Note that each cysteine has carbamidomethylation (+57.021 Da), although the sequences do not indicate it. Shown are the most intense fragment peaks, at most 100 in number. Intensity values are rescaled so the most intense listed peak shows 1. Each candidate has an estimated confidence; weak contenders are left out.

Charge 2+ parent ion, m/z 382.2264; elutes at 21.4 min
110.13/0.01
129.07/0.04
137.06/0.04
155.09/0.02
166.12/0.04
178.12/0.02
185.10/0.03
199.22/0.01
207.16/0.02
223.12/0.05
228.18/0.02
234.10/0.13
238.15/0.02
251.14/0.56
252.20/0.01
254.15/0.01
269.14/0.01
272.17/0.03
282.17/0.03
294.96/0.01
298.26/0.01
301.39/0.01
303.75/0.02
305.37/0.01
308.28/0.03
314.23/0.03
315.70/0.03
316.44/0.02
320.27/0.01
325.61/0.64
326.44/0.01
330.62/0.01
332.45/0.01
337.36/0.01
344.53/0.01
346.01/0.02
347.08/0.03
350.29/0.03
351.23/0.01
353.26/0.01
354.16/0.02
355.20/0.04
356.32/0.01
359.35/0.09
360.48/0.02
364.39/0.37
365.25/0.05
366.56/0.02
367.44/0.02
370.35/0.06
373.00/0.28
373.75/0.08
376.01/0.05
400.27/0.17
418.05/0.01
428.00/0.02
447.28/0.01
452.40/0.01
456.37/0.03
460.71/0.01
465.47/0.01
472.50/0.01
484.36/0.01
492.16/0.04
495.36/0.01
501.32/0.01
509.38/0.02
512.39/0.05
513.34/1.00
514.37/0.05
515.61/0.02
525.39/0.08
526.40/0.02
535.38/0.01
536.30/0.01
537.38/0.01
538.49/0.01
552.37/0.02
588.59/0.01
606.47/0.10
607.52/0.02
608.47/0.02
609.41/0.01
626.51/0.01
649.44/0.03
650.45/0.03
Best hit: K[Label:13C(6)15N(2)]GGNFPK[Label:13C(6)15N(2)], 70%
Measured neutral mass: 762.438 Da
Peak identities: y(1) (155.09); a(2) (166.12); a(3) (223.12); b(3)-NH3 (234.10); b(3) (251.14); precursor-H2O²⁺ (373.00); b(5) (512.39); y(4) (513.34); y(4)+i (514.37)

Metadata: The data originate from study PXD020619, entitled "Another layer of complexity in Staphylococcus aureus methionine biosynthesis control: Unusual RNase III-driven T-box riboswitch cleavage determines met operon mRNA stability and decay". Origin (species): Staphylococcus aureus subsp. aureus str. Newman. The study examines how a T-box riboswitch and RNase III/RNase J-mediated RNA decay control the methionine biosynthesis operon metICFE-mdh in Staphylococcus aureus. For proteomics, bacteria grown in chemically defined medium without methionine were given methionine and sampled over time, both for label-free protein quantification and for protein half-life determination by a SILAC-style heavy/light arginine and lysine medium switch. Digestion was done with trypsin. The spectra were recorded with CID fragmentation. Expect fragment mass errors of up to 0.5 m/z.